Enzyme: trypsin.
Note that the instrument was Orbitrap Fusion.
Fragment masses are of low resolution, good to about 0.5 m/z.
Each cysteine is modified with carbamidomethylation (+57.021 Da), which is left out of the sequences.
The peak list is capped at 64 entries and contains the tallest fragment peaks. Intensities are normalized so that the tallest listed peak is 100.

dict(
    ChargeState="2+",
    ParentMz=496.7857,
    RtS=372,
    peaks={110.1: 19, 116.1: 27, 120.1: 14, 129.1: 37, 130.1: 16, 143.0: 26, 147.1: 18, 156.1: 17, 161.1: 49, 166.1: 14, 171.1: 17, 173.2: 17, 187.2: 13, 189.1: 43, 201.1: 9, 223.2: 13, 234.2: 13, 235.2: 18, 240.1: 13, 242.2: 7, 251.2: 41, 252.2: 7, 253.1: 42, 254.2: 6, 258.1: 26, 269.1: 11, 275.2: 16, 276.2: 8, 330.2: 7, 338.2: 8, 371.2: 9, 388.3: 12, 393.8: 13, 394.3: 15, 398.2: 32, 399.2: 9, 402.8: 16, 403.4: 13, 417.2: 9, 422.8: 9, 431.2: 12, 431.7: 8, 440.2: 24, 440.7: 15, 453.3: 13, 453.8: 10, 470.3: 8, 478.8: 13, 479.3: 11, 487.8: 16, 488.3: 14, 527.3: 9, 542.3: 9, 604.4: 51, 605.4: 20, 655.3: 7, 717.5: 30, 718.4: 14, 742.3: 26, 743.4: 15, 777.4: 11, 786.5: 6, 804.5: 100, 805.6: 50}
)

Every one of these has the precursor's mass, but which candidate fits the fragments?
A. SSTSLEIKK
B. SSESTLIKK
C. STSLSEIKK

C
b and y ions matched to peaks: 8 for A, 7 for B and 10 for C.

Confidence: 99%
Peak assignments: y1-H2O (129.1), y1 (147.1), a2 (161.1), b2-H2O (171.1), b2 (189.1), b3-H2O (258.1), y2 (275.2), b4-H2O (371.2), y3 (388.3), y7 2+ (402.8), y8 2+ (453.3), precursor-H2O 2+ (487.8), y5 (604.4), y6 (717.5), y7-H2O (786.5), y7 (804.5), y7 isotope (805.6)